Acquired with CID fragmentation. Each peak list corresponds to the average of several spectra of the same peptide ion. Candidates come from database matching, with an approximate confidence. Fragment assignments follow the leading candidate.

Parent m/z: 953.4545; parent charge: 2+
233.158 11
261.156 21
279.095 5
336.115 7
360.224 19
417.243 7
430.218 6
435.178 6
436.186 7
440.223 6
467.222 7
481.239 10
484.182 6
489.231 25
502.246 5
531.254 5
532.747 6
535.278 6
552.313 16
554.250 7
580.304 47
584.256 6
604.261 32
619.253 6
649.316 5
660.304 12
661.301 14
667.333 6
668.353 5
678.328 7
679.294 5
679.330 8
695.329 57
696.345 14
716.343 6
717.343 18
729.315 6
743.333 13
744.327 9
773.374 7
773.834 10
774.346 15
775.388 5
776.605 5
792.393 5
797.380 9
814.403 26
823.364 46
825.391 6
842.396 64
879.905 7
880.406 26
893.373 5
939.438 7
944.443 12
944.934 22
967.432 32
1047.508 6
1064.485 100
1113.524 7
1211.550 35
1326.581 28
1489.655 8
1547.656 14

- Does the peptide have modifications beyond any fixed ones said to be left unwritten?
  No modification to report.

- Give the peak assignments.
  a2 = 233.158 | b2 = 261.156 | YD internal = 279.095 | GYD internal = 336.115 | b3 = 360.224 | b4 = 417.243 | VGYD internal = 435.178 | y4 = 489.231 | y9^2 = 532.747 | a5 = 552.313 | b5 = 580.304 | y5 = 604.261 | a6 = 667.333 | b6 = 695.329 | y6 = 717.343 | y13^2 = 773.834 | y13^2 iso1 = 774.346 | a7 = 814.403 | y14^2 = 823.364 | b7 = 842.396 | y15^2 = 879.905 | y7 = 880.406 | b8 = 939.438 | precursor-18^2 = 944.443 | precursor-17^2 = 944.934 | y8 = 967.432 | y9 = 1064.485 | y10 = 1211.550 | y11 = 1326.581 | y12 = 1489.655

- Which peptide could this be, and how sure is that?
  FLVGYDFPSYIDAQDR
Certainty: high, 99%
Other possibilities: none found

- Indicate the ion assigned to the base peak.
  m/z 1064.485 is due to y9, that is, the last 9 residues (PSYIDAQDR), charge 1+.